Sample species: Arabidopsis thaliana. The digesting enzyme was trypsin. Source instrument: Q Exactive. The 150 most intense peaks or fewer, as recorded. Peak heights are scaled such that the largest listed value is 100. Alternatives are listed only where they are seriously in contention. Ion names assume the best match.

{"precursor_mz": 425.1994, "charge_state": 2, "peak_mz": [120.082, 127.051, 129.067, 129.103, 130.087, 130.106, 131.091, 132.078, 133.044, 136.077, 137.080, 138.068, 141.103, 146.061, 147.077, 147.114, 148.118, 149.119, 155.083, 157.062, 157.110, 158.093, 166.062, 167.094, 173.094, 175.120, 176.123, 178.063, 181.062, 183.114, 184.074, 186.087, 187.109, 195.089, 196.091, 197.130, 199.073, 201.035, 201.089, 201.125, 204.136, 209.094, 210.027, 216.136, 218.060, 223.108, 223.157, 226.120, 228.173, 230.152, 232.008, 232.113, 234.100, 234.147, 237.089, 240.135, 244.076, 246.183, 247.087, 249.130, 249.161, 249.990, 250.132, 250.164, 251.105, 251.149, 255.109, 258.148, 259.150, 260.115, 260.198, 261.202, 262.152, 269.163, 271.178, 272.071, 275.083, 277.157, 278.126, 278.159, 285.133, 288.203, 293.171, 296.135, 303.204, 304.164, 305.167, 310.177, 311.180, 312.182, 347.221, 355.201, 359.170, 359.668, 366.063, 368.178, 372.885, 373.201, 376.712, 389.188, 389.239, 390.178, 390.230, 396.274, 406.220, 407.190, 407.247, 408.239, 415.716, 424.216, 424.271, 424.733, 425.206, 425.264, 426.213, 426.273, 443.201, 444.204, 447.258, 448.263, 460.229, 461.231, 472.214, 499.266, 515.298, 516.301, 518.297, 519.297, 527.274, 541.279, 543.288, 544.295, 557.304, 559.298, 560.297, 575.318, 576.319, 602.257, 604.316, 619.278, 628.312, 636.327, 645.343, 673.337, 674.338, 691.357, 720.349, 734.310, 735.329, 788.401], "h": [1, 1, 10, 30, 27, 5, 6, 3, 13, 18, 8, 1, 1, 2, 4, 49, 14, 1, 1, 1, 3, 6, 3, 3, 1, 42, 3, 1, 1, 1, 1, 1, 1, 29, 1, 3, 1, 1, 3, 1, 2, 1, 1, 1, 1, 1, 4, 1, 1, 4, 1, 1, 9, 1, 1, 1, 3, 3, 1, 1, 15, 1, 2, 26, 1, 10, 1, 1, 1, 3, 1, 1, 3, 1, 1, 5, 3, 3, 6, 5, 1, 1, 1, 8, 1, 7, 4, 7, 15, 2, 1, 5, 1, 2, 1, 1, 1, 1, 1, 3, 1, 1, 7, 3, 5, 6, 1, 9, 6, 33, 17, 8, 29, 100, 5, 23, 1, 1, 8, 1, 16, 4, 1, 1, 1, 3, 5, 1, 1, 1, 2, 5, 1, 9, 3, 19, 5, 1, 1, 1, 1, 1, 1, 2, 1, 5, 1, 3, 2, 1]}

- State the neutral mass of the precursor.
  Using (m/z − 1.00728) × 2, the mass is 848.384 Da.

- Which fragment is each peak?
  147.114: y1 +K, 246.183: y2 +V, 303.204: y3 +G, 447.258: y5 +GS, 518.297: y6 +A, 575.318: y7 +G, 368.178: y8^2 +C[+57.0215], 275.083: b3 +GGC[+57.0215], 129.103: y1-H2O, 130.087: y1-NH3, 228.173: y2-H2O, 557.304: y7-H2O, 359.170: y8-H2O^2, 359.668: y8-NH3^2, 247.087: a3, 186.087: internal GAG, 133.044: C(cam) immonium, 130.106: y1-H2O 13C, 131.091: y1-NH3 13C, 148.118: y1 13C, 448.263: y5 13C, 519.297: y6 13C, 576.319: y7 13C

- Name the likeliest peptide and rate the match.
  GGC[+57.0215]GAGSGVK
Assignment confidence: very high

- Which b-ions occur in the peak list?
  b3.

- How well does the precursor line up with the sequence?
  Expected m/z 425.1978; deviation +3.8 ppm.